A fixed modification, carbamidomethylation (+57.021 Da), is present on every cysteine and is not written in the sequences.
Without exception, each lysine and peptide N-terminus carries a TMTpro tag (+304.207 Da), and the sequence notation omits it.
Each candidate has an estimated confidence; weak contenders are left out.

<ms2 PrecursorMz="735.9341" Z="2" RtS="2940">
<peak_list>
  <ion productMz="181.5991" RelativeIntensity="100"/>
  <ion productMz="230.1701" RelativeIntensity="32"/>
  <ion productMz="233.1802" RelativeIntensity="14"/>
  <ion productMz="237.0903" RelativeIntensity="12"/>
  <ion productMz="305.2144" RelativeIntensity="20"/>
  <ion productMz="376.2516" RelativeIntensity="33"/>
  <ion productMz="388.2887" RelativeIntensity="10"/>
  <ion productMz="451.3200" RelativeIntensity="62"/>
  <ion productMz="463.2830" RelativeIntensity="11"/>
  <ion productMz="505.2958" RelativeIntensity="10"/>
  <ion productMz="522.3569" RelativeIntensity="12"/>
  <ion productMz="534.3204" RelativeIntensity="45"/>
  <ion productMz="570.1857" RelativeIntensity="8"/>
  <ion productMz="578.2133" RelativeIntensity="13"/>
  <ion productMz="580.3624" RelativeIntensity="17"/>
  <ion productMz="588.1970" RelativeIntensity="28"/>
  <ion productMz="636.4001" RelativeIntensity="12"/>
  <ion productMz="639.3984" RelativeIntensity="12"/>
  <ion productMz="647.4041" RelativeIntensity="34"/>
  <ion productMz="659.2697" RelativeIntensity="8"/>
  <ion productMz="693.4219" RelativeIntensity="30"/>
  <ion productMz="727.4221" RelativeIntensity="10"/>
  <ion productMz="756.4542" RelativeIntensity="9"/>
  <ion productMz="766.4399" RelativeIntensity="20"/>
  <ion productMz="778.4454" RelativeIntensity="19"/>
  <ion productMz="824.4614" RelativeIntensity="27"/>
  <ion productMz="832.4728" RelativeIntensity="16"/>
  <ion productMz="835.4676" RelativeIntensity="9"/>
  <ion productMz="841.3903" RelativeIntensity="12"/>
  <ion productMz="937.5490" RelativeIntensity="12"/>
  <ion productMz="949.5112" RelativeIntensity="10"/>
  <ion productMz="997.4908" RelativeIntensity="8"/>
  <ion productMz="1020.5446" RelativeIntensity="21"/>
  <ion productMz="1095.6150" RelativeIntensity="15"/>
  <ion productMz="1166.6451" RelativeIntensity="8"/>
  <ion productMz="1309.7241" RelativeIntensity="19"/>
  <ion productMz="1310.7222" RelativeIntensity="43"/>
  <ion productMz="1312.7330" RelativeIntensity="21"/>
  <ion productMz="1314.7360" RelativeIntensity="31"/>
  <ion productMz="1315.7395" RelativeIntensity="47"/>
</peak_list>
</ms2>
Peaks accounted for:
451.3200: y1
522.3569: y2
636.4001: y3
693.4219: y4
824.4614: y5
937.5490: y6
1095.6150: y8
376.2516: b1
463.2830: b2
534.3204: b3
647.4041: b4
778.4454: b5
835.4676: b6
949.5112: b7
1020.5446: b8
727.4221: prec-NH3²⁺
305.2144: whole tag
Assignment: ASAIMGNAK
Est. probability: 99%
Competing matches: none in contention
Modified residues: only the fixed ones; Formula: C51[13C]14H113N13[15N]4O18S; Monoisotopic mass: 1469.8521 Da; Backbone bonds with an ion: 8 of 8; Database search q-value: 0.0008; Observed mass: 1469.854 Da; Order taken from the database: none

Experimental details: The material is from Mus musculus. Digestion of the proteins employed trypsin. Note that the data were acquired on Orbitrap Eclipse with HCD fragmentation.